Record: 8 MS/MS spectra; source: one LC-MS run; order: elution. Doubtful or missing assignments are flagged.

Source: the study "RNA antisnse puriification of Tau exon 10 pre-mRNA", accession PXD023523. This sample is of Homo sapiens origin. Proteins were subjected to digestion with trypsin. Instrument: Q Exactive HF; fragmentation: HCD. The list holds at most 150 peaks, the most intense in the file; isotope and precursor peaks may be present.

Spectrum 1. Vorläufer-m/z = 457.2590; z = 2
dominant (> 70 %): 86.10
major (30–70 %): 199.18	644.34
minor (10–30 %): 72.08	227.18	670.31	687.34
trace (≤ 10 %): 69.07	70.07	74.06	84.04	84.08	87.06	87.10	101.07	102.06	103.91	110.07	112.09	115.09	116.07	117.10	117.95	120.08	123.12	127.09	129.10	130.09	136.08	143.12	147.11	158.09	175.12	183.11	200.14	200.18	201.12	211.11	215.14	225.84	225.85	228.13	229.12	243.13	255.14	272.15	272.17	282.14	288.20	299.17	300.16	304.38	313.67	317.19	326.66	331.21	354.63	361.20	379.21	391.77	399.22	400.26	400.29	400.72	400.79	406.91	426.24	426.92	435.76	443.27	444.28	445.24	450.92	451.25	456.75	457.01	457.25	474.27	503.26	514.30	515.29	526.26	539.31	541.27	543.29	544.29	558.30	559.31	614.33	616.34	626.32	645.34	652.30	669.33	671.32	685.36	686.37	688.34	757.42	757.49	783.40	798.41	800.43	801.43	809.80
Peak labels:
| m/z | ion |
|---|---|
| 175.12 | y1 +R |
| 272.17 | y2 +P |
| 443.27 | y3 +K(carb) |
| 558.30 | y4 +D |
| 687.34 | y5 +E |
| 800.43 | y6 +I |
| 400.72 | y6(2+) |
| 227.18 | b2 +LI |
| 158.09 | y1-17 |
| 255.14 | y2-17 |
| 426.24 | y3-17 |
| 541.27 | y4-17 |
| 669.33 | y5-18 |
| 670.31 | y5-17 |
| 783.40 | y6-17 |
| 199.18 | a2 |
| 215.14 | IE-28 internal |
| 243.13 | IE internal |
| 70.07 | imm(P) |
| 84.04 | imm(E-18) |
| 86.10 | imm(L/I) |
| 102.06 | imm(E) |
| 112.09 | imm(R-17) |
| 87.10 | imm(L/I) iso1 |
| 200.18 | a2 iso1 |
| 444.28 | y3 iso1 |
| 559.31 | y4 iso1 |
| 671.32 | y5-17 iso1 |
| 688.34 | y5 iso1 |
| 801.43 | y6 iso1 |
Potential peptides:
* LIEDK(carb)PR: 90%
From protein: Serine/arginine-rich splicing factor 6 (SRSF6, Q13247)
Protein positions: 178-184
Precursor neutral mass: 912.503 Da
Order taken from the database: none

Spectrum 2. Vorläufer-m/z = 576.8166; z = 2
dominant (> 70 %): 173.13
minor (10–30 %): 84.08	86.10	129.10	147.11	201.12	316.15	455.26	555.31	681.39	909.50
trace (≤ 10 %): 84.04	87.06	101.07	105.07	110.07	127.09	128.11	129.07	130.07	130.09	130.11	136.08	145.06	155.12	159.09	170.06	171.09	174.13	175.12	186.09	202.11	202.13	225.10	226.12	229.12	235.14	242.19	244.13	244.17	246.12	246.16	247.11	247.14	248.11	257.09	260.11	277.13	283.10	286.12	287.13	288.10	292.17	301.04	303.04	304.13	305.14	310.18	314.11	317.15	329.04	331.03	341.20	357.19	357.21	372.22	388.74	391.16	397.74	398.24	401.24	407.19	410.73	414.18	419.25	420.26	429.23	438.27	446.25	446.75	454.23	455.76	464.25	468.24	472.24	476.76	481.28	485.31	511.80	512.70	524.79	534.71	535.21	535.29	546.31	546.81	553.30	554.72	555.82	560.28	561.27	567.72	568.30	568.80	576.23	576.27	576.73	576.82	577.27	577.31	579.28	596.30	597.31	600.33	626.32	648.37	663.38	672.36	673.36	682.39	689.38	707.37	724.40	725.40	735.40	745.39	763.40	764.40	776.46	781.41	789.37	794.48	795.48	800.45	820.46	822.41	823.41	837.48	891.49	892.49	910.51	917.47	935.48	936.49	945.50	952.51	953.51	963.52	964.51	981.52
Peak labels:
| m/z | ion |
|---|---|
| 147.11 | y1 +K |
| 310.18 | y2 +Y |
| 438.27 | y3 +K |
| 553.30 | y4 +D |
| 681.39 | y5 +K |
| 341.20 | y5(2+) |
| 794.48 | y6 +L |
| 397.74 | y6(2+) |
| 909.50 | y7 +D |
| 455.26 | y7(2+) |
| 511.80 | y8(2+) +I |
| 244.13 | b2 +(carb)-SI |
| 472.24 | b4 +DL |
| 600.33 | b5 +K |
| 129.10 | y1-18 |
| 130.09 | y1-17 |
| 292.17 | y2-18 |
| 420.26 | y3-18 |
| 535.29 | y4-18 |
| 663.38 | y5-18 |
| 776.46 | y6-18 |
| 388.74 | y6-18(2+) |
| 891.49 | y7-18 |
| 446.25 | y7-18(2+) |
| 446.75 | y7-17(2+) |
| 226.12 | b2-18 |
| 454.23 | b4-18 |
| 568.30 | prec-17(2+) |
| 576.82 | prec(2+) |
| 357.21 | DLK internal |
| 372.22 | KDK internal |
| 407.19 | DKY internal |
| 485.31 | LKDK internal |
| 84.08 | imm(K-17) |
| 86.10 | imm(L/I) |
| 136.08 | imm(Y) |
| 130.11 | y1-18 iso1 |
| 398.24 | y6(2+) iso1 |
| 455.76 | y7(2+) iso1 |
| 568.80 | prec-17(2+) iso1 |
| 577.31 | prec(2+) iso1 |
| 682.39 | y5 iso1 |
| 795.48 | y6 iso1 |
| 910.51 | y7 iso1 |
Potential peptides:
* (carb)-SIDLKDKYK: 65%
* SIDLK(carb)DKYK: 15%
Precursor neutral mass: 1151.619 Da

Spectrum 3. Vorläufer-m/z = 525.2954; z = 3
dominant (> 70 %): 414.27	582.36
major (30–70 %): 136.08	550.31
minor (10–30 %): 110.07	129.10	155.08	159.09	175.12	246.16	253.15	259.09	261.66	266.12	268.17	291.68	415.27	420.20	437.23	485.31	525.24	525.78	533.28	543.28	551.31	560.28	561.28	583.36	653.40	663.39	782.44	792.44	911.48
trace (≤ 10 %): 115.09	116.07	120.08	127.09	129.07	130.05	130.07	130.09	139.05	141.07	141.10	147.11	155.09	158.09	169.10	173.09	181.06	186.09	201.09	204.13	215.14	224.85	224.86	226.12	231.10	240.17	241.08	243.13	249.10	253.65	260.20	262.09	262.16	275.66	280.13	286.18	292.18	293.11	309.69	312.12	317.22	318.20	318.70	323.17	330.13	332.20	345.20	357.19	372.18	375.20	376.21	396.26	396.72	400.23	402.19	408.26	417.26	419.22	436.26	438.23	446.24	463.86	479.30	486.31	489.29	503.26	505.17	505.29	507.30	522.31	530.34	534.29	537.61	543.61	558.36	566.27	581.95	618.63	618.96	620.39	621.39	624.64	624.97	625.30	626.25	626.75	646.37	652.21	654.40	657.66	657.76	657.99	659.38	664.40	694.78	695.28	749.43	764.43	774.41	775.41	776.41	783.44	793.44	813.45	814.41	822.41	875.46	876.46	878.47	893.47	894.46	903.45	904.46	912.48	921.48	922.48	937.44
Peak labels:
| m/z | ion |
|---|---|
| 147.11 | y1 +K |
| 260.20 | y2 +I |
| 317.22 | y3 +G |
| 414.27 | y4 +P |
| 485.31 | y5 +A |
| 582.36 | y6 +P |
| 291.68 | y6(2+) |
| 653.40 | y7 +A |
| 782.44 | y8 +E |
| 911.48 | y9 +E |
| 266.12 | b2 +HQ |
| 437.23 | b3 +K(carb) |
| 550.31 | b4 +I |
| 275.66 | b4(2+) |
| 663.39 | b5 +I |
| 332.20 | b5(2+) |
| 792.44 | b6 +E |
| 396.72 | b6(2+) |
| 921.48 | b7 +E |
| 129.10 | y1-18 |
| 130.09 | y1-17 |
| 396.26 | y4-18 |
| 764.43 | y8-18 |
| 893.47 | y9-18 |
| 894.46 | y9-17 |
| 249.10 | b2-17 |
| 419.22 | b3-18 |
| 420.20 | b3-17 |
| 533.28 | b4-17 |
| 646.37 | b5-17 |
| 775.41 | b6-17 |
| 522.31 | a4 |
| 127.09 | PG-28 internal |
| 141.10 | AP-28 internal |
| 155.08 | PG internal |
| 169.10 | AP internal |
| 173.09 | EA-28 internal |
| 201.09 | EA internal |
| 215.14 | IE-28 internal |
| 226.12 | APG internal |
| 231.10 | EE-28 internal |
| 241.08 | EE-18 internal |
| 243.13 | IE internal |
| 259.09 | EE internal |
| 268.17 | PGI internal |
| 312.12 | EEA-18 internal |
| 323.17 | PAPG internal |
| 330.13 | EEA internal |
| 372.18 | IEE internal |
| 436.26 | PAPGI internal |
| 110.07 | imm(H) |
| 292.18 | y6(2+) iso1 |
| 415.27 | y4 iso1 |
| 438.23 | b3 iso1 |
| 486.31 | y5 iso1 |
| 534.29 | b4-17 iso1 |
| 551.31 | b4 iso1 |
| 583.36 | y6 iso1 |
| 654.40 | y7 iso1 |
| 664.40 | b5 iso1 |
| 776.41 | b6-17 iso1 |
| 783.44 | y8 iso1 |
| 793.44 | b6 iso1 |
| 912.48 | y9 iso1 |
| 922.48 | b7 iso1 |
Potential peptides:
* HQK(carb)IIEEAPAPGIK: 90%
From protein: Methylcrotonoyl-CoA carboxylase subunit alpha, mitochondrial (MCCC1, Q96RQ3)
Protein positions: 282-295
Precursor neutral mass: 1572.864 Da
Order taken from the database: H1-Q2

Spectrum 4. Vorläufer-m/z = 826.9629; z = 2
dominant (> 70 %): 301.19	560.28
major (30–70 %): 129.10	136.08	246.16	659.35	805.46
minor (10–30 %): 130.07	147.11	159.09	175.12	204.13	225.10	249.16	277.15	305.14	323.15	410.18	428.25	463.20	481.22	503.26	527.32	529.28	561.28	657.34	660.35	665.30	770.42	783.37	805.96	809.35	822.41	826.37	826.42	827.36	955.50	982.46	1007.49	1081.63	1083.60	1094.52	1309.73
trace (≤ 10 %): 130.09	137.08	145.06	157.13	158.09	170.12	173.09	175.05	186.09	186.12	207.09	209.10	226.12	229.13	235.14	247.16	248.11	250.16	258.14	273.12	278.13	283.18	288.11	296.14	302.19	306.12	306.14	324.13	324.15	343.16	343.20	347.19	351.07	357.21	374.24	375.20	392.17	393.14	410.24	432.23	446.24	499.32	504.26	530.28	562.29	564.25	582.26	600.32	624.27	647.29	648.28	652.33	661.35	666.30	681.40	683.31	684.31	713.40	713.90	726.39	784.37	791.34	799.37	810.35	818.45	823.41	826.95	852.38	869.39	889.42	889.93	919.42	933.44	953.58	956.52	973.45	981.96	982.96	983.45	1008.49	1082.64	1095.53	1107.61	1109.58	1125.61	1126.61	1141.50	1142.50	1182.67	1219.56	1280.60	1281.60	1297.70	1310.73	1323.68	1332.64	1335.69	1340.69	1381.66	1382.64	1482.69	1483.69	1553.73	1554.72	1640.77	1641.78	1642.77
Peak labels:
| m/z | ion |
|---|---|
| 147.11 | y1 +K |
| 204.13 | y2 +G |
| 301.19 | y3 +P |
| 432.23 | y4 +M |
| 529.28 | y5 +P |
| 600.32 | y6 +A |
| 657.34 | y7 +G |
| 770.42 | y8 +I |
| 955.50 | y10 +GQ |
| 1126.61 | y11 +K(carb) |
| 428.25 | b4 |
| 527.32 | b5 +V |
| 129.10 | y1-18 |
| 130.09 | y1-17 |
| 186.12 | y2-18 |
| 283.18 | y3-18 |
| 1109.58 | y11-17 |
| 1323.68 | y13-17 |
| 726.39 | y14-17(2+) |
| 410.24 | b4-18 |
| 681.40 | b6-17 |
| 1107.61 | b11-17 |
| 157.13 | a2 |
| 499.32 | a5 |
| 818.45 | prec-17(2+) |
| 226.12 | GAP internal |
| 343.20 | KDV internal |
| 357.21 | LKD internal |
| 302.19 | y3 iso1 |
| 530.28 | y5 iso1 |
Potential peptides:
* ALKDVK(carb)GQIGAPMPGK: 90%
From protein: Pyruvate carboxylase, mitochondrial (PC, P11498)
Protein positions: 1104-1119
Precursor neutral mass: 1651.911 Da
Order taken from the database: A1-D4, G7-Q8

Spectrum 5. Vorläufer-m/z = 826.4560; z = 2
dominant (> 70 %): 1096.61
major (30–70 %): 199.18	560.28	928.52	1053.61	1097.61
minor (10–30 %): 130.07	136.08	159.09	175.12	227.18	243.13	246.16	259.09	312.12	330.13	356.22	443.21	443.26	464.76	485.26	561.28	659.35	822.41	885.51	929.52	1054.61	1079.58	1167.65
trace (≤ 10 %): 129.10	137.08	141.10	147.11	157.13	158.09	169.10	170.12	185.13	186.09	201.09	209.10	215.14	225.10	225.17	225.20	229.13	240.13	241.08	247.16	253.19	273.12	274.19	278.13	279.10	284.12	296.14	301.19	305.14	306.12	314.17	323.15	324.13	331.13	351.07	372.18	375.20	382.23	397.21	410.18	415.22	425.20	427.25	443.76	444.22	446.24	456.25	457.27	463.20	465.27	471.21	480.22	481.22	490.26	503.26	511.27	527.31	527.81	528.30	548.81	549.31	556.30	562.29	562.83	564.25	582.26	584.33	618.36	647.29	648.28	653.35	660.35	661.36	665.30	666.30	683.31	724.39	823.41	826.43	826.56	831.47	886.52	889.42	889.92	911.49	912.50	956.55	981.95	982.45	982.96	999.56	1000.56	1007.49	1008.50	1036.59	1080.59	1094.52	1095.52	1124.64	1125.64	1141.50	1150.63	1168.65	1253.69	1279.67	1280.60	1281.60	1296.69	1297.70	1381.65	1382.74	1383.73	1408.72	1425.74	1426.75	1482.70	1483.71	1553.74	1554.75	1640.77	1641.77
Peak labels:
| m/z | ion |
|---|---|
| 175.12 | y1 +R |
| 274.19 | y2 +V |
| 490.26 | y4 +SE |
| 831.47 | y7 +GIK(carb) |
| 928.52 | y8 +P |
| 464.76 | y8(2+) |
| 999.56 | y9 +A |
| 1096.61 | y10 +P |
| 548.81 | y10(2+) |
| 1167.65 | y11 +A |
| 584.33 | y11(2+) |
| 1296.69 | y12 +E |
| 1425.74 | y13 +E |
| 227.18 | b2 +II |
| 356.22 | b3 +E |
| 485.26 | b4 +E |
| 556.30 | b5 +A |
| 653.35 | b6 +P |
| 724.39 | b7 +A |
| 158.09 | y1-17 |
| 911.49 | y8-17 |
| 456.25 | y8-17(2+) |
| 1079.58 | y10-17 |
| 1150.63 | y11-17 |
| 1279.67 | y12-17 |
| 1408.72 | y13-17 |
| 199.18 | a2 |
| 457.27 | a4 |
| 528.30 | a5 |
| 141.10 | AP-28 internal |
| 169.10 | AP internal |
| 201.09 | EA internal |
| 215.14 | IE-28 internal |
| 240.13 | APA internal |
| 241.08 | EE-18 internal |
| 243.13 | IE internal |
| 259.09 | EE internal |
| 312.12 | EEA-18 internal |
| 330.13 | EEA internal |
| 372.18 | IEE internal |
| 443.21 | IEEA internal |
| 331.13 | EEA internal iso1 |
| 444.22 | IEEA internal iso1 |
| 465.27 | y8(2+) iso1 |
| 549.31 | y10(2+) iso1 |
| 912.50 | y8-17 iso1 |
| 929.52 | y8 iso1 |
| 1000.56 | y9 iso1 |
| 1080.59 | y10-17 iso1 |
| 1097.61 | y10 iso1 |
| 1168.65 | y11 iso1 |
| 1297.70 | y12 iso1 |
| 1426.75 | y13 iso1 |
Potential peptides:
* IIEEAPAPGIK(carb)SEVR: 40%
Precursor neutral mass: 1650.897 Da

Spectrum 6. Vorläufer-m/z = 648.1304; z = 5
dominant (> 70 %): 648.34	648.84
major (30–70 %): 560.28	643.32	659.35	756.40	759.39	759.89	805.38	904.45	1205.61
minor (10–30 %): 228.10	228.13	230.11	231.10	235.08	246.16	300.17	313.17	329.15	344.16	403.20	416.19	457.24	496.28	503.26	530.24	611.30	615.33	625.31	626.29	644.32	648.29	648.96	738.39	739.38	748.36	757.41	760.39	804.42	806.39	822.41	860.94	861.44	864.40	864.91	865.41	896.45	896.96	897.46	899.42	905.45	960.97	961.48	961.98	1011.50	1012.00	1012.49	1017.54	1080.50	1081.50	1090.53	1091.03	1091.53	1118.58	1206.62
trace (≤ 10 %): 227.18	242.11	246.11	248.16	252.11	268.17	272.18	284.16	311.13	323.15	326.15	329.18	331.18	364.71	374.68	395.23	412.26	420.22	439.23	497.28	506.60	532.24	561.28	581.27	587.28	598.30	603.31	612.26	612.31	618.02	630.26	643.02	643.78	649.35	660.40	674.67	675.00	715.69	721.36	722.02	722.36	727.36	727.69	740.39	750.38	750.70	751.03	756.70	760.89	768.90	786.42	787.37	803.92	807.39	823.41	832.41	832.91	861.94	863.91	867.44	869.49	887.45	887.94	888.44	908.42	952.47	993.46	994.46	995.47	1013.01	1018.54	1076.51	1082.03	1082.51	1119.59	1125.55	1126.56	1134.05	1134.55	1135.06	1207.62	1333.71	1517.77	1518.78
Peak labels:
| m/z | ion |
|---|---|
| 248.16 | y2 +TK |
| 395.23 | y3 +F |
| 496.28 | y4 +T |
| 611.30 | y5 +D |
| 748.36 | y6 +H |
| 374.68 | y6(2+) |
| 805.38 | y7 +G |
| 403.20 | y7(2+) |
| 904.45 | y8 +V |
| 1017.54 | y9 +L |
| 1118.58 | y10 +T |
| 1205.61 | y11 +S |
| 603.31 | y11(2+) |
| 1333.71 | y12 +K |
| 803.92 | y14(2+) +AW(ox) |
| 860.94 | y15(2+) +N |
| 896.45 | y16(2+) +A |
| 960.97 | y17(2+) +E |
| 1011.50 | y18(2+) +T |
| 674.67 | y18(3+) |
| 1090.53 | y20(2+) +GT |
| 727.36 | y20(3+) |
| 1134.05 | y21(2+) +S |
| 228.13 | b2 +IN |
| 329.18 | b3 +T |
| 457.24 | b4 +Q |
| 643.32 | b5 +W |
| 756.40 | b6 +L |
| 869.49 | b7 +L |
| 787.37 | y7-18 |
| 1517.77 | y13-18 |
| 759.39 | y13-18(2+) |
| 887.45 | y16-18(2+) |
| 952.47 | y17-17(2+) |
| 1082.03 | y20-17(2+) |
| 439.23 | b4-18 |
| 625.31 | b5-18 |
| 626.29 | b5-17 |
| 738.39 | b6-18 |
| 739.38 | b6-17 |
| 615.33 | a5 |
| 227.18 | LL internal |
| 228.10 | TSG-18 internal |
| 230.11 | TQ internal |
| 231.10 | TE internal |
| 246.11 | TSG internal |
| 272.18 | WL-28 internal |
| 300.17 | WL internal |
| 326.15 | NTQ-18 internal |
| 331.18 | W(ox)K internal |
| 344.16 | NTQ internal |
| 416.19 | TQW internal |
| 530.24 | NTQW internal |
| 497.28 | y4 iso1 |
| 612.31 | y5 iso1 |
| 644.32 | b5 iso1 |
| 675.00 | y18(3+) iso1 |
| 727.69 | y20(3+) iso1 |
| 740.39 | b6-17 iso1 |
| 757.41 | b6 iso1 |
| 759.89 | y13-18(2+) iso1 |
| 760.39 | y13-18(2+) iso2 |
| 760.89 | y13-18(2+) iso3 |
| 804.42 | y14(2+) iso1 |
| 806.39 | y7 iso1 |
| 807.39 | y7 iso2 |
| 861.44 | y15(2+) iso1 |
| 861.94 | y15(2+) iso2 |
| 887.94 | y16-18(2+) iso1 |
| 888.44 | y16-18(2+) iso2 |
| 896.96 | y16(2+) iso1 |
| 897.46 | y16(2+) iso2 |
| 905.45 | y8 iso1 |
| 961.48 | y17(2+) iso1 |
| 961.98 | y17(2+) iso2 |
| 1012.00 | y18(2+) iso1 |
| 1012.49 | y18(2+) iso2 |
| 1013.01 | y18(2+) iso3 |
| 1018.54 | y9 iso1 |
| 1091.03 | y20(2+) iso1 |
| 1091.53 | y20(2+) iso2 |
| 1119.59 | y10 iso1 |
| 1134.55 | y21(2+) iso1 |
| 1135.06 | y21(2+) iso2 |
| 1206.62 | y11 iso1 |
| 1207.62 | y11 iso2 |
| 1518.78 | y13-18 iso1 |
Potential peptides:
* INTQWLLTSGTTEANAW(ox)KSTLVGHDTFTK: 75%
Precursor neutral mass: 3235.616 Da

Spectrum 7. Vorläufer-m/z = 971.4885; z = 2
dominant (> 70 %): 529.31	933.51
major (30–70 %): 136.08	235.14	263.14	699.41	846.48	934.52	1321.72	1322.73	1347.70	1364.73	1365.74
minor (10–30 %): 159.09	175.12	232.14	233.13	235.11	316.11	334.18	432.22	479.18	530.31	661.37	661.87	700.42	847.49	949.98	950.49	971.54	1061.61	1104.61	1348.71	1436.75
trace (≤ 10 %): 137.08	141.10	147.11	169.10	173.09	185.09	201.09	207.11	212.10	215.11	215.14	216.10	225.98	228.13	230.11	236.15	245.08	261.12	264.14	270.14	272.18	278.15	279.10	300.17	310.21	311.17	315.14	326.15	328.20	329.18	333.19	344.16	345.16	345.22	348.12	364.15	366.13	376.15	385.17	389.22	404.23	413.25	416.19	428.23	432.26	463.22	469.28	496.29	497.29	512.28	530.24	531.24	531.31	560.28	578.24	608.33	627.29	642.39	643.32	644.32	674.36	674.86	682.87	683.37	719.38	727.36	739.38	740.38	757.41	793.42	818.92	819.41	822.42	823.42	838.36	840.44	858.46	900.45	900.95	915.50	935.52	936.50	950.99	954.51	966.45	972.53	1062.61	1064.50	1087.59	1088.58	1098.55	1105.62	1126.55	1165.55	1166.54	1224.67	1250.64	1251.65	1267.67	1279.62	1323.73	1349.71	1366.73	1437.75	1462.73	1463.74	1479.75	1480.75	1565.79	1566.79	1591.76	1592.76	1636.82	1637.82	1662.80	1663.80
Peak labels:
| m/z | ion |
|---|---|
| 175.12 | y1 +R |
| 232.14 | y2 +G |
| 345.22 | y3 +I |
| 432.26 | y4 +S |
| 529.31 | y5 +P |
| 642.39 | y6 +L |
| 699.41 | y7 +G |
| 846.48 | y8 +F |
| 933.51 | y9 +S |
| 1104.61 | y10 +K(carb) |
| 1267.67 | y11 +Y |
| 1364.73 | y12 +P |
| 682.87 | y12(2+) |
| 1479.75 | y13 +D |
| 263.14 | b2 +VY |
| 334.18 | b3 +A |
| 463.22 | b4 +E |
| 578.24 | b5 +D |
| 838.36 | b7 +PY |
| 215.11 | y2-17 |
| 328.20 | y3-17 |
| 512.28 | y5-17 |
| 915.50 | y9-18 |
| 1087.59 | y10-17 |
| 1250.64 | y11-17 |
| 1347.70 | y12-17 |
| 674.36 | y12-17(2+) |
| 1462.73 | y13-17 |
| 1591.76 | y14-17 |
| 1662.80 | y15-17 |
| 235.14 | a2 |
| 173.09 | AE-28 internal |
| 185.09 | PS internal |
| 201.09 | AE internal |
| 207.11 | YA-28 internal |
| 233.13 | PY-28 internal |
| 235.11 | YA internal |
| 245.08 | ED internal |
| 261.12 | PY internal |
| 316.11 | AED internal |
| 364.15 | YAE internal |
| 376.15 | DPY internal |
| 432.22 | PYK(carb) internal |
| 479.18 | YAED internal |
| 136.08 | imm(Y) |
| 137.08 | imm(Y) iso1 |
| 236.15 | a2 iso1 |
| 264.14 | b2 iso1 |
| 530.31 | y5 iso1 |
| 674.86 | y12-17(2+) iso1 |
| 683.37 | y12(2+) iso1 |
| 700.42 | y7 iso1 |
| 847.49 | y8 iso1 |
| 934.52 | y9 iso1 |
| 935.52 | y9 iso2 |
| 1088.58 | y10-17 iso1 |
| 1105.62 | y10 iso1 |
| 1251.65 | y11-17 iso1 |
| 1348.71 | y12-17 iso1 |
| 1349.71 | y12-17 iso2 |
| 1365.74 | y12 iso1 |
| 1366.73 | y12 iso2 |
| 1463.74 | y13-17 iso1 |
| 1480.75 | y13 iso1 |
| 1592.76 | y14-17 iso1 |
| 1663.80 | y15-17 iso1 |
Potential peptides:
* VYAEDPYK(carb)SFGLPSIGR: 90%
From protein: Propionyl-CoA carboxylase alpha chain, mitochondrial (PCCA, P05165)
Protein positions: 400-416
Precursor neutral mass: 1940.962 Da
Order taken from the database: V1-Y2

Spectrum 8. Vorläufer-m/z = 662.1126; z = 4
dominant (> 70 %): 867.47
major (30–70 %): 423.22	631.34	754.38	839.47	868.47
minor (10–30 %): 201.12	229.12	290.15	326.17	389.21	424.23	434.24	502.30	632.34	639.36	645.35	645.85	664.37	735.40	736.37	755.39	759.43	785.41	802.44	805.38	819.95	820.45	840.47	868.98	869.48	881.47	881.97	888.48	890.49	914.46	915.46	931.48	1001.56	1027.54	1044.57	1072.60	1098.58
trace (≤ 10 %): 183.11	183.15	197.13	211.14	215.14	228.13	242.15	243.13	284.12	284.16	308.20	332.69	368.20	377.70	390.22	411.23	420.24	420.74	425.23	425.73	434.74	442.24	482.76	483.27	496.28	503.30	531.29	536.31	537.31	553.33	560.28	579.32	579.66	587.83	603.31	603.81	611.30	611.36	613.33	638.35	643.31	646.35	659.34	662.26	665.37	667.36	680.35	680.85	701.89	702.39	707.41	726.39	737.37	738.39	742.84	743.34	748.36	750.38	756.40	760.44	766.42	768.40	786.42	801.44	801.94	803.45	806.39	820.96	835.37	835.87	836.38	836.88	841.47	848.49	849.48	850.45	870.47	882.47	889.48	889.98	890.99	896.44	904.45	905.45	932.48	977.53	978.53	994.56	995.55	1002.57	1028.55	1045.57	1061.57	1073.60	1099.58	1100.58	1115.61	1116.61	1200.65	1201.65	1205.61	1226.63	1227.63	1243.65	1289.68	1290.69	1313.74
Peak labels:
| m/z | ion |
|---|---|
| 290.15 | y2 +DR |
| 389.21 | y3 +V |
| 502.30 | y4 +L |
| 631.34 | y5 +E |
| 802.44 | y6 +K(carb) |
| 931.48 | y7 +E |
| 1044.57 | y8 +L |
| 1115.61 | y9 +A |
| 1243.65 | y10 +Q |
| 735.40 | y20(3+) |
| 229.12 | b2 +VE |
| 442.24 | b4 +GR |
| 667.36 | b7 +PGA |
| 754.38 | b8 +S |
| 377.70 | b8(2+) |
| 867.47 | b9 +L |
| 434.24 | b9(2+) |
| 482.76 | b10(2+) +P |
| 1061.57 | b11 +P |
| 531.29 | b11(2+) |
| 587.83 | b12(2+) +L |
| 1289.68 | b13 +D |
| 645.35 | b13(2+) |
| 701.89 | b14(2+) +L |
| 801.44 | b16(2+) +QA |
| 613.33 | y5-18 |
| 785.41 | y6-17 |
| 914.46 | y7-17 |
| 1027.54 | y8-17 |
| 1098.58 | y9-17 |
| 1226.63 | y10-17 |
| 881.47 | y15-17(2+) |
| 1200.65 | y22-17(2+) |
| 736.37 | b8-18 |
| 579.32 | b12-17(2+) |
| 201.12 | a2 |
| 639.36 | a7 |
| 726.39 | a8 |
| 839.47 | a9 |
| 882.47 | prec(3+) |
| 183.15 | LP-28 internal |
| 211.14 | LP internal |
| 215.14 | LE-28 internal |
| 242.15 | LQ internal |
| 243.13 | LE internal |
| 308.20 | LPP internal |
| 326.17 | PLD internal |
| 368.20 | GRPG internal |
| 423.22 | PPLD internal |
| 536.31 | PPLDL internal |
| 638.35 | PLDLQA internal |
| 664.37 | PPLDLQ internal |
| 390.22 | y3 iso1 |
| 424.23 | PPLD internal iso1 |
| 425.23 | PPLD internal iso2 |
| 434.74 | b9(2+) iso1 |
| 483.27 | b10(2+) iso1 |
| 503.30 | y4 iso1 |
| 537.31 | PPLDL internal iso1 |
| 632.34 | y5 iso1 |
| 645.85 | b13(2+) iso1 |
| 646.35 | b13(2+) iso2 |
| 665.37 | PPLDLQ internal iso1 |
| 702.39 | b14(2+) iso1 |
| 755.39 | b8 iso1 |
| 786.42 | y6-17 iso1 |
| 801.94 | b16(2+) iso1 |
| 803.45 | y6 iso1 |
| 840.47 | a9 iso1 |
| 841.47 | a9 iso2 |
| 868.47 | b9 iso1 |
| 869.48 | b9 iso2 |
| 881.97 | y15-17(2+) iso1 |
| 915.46 | y7-17 iso1 |
| 932.48 | y7 iso1 |
| 1028.55 | y8-17 iso1 |
| 1045.57 | y8 iso1 |
| 1099.58 | y9-17 iso1 |
| 1100.58 | y9-17 iso2 |
| 1116.61 | y9 iso1 |
| 1227.63 | y10-17 iso1 |
| 1290.69 | b13 iso1 |
Potential peptides:
* VEGRPGASLPPLDLQALEK(carb)ELVDR: 90%
From protein: Pyruvate carboxylase, mitochondrial (PC, P11498)
Protein positions: 974-997
Precursor neutral mass: 2644.421 Da
Order taken from the database: V1-E2, G3-R4, P5-A7, D23-R24